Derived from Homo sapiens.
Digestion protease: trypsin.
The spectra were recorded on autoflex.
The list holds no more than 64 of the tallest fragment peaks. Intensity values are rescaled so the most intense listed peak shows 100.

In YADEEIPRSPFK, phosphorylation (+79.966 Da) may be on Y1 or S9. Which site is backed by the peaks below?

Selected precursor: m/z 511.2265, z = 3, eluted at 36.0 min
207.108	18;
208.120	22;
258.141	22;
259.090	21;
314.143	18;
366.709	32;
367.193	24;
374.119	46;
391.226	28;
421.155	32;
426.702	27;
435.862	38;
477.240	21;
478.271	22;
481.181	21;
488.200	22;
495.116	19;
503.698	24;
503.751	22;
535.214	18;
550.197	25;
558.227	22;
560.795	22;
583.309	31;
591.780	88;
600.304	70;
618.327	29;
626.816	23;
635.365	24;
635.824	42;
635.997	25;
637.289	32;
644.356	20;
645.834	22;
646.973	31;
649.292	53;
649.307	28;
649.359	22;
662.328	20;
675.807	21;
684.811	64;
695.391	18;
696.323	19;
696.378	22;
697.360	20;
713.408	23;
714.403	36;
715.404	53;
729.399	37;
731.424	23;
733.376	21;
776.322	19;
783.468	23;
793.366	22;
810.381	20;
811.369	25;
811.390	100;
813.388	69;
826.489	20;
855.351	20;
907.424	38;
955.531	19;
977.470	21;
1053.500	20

S9 fits y_9++ at 591.780, y_11++ at 684.811 and y_6 at 811.390; the alternative, Y1, fails to. The site of modification is S9; the peptide is YADEEIPRS[Phospho]PFK.

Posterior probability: 0.99
Annotation: 207.11 -> a_2 | 374.12 -> internal DEE | 391.23 -> y_3 | 421.16 -> internal PRS[Phospho] | 478.27 -> y_8-H3PO4++ | 558.23 -> y_4 | 591.78 -> y_9++ | 600.30 -> y_10-H3PO4++ | 635.82 -> y_11-H3PO4++ | 649.29 -> y_10++ | 675.81 -> y_11-H2O++ | 684.81 -> y_11++ | 696.32 -> y_5-H2O | 713.41 -> y_6-H3PO4 | 793.37 -> y_6-H2O | 811.39 -> y_6 | 826.49 -> y_7-H3PO4 | 907.42 -> y_7-NH3 | 955.53 -> y_8-H3PO4 | 1053.50 -> y_8